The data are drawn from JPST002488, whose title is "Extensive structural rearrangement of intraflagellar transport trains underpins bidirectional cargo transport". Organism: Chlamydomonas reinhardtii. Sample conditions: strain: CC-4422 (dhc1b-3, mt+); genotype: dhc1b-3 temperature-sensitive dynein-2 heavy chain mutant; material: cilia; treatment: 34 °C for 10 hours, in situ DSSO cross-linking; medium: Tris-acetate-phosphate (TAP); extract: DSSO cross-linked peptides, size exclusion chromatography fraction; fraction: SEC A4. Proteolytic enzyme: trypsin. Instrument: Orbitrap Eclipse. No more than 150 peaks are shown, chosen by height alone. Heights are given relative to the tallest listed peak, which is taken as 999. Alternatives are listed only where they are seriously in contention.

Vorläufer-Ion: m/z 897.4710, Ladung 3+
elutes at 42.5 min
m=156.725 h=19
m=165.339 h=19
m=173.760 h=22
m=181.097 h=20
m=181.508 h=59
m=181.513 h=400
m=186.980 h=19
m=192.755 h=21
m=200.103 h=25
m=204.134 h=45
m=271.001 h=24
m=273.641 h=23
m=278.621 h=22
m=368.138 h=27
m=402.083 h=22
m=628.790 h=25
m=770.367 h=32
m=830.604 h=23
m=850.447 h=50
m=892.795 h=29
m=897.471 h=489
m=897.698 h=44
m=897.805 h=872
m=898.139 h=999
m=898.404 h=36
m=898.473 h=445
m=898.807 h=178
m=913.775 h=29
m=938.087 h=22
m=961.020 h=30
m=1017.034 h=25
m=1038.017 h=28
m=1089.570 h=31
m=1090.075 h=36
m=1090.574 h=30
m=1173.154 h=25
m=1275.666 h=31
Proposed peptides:
1. AAGAELEQLHVEEAAAQKEVAELVGK - 0.60
Observed mass: 2689.391 Da
Fragment ions: 200.103 [b3], 204.134 [y2], 770.367 [b8], 897.471 [precursor^3], 897.805 [precursor^3 M+1], 898.139 [precursor^3 M+2], 898.473 [precursor^3 M+3], 961.020 [y18^2], 1038.017 [b20^2], 1089.570 [y20^2], 1090.075 [y20^2 M+1], 1090.574 [y20^2 M+2]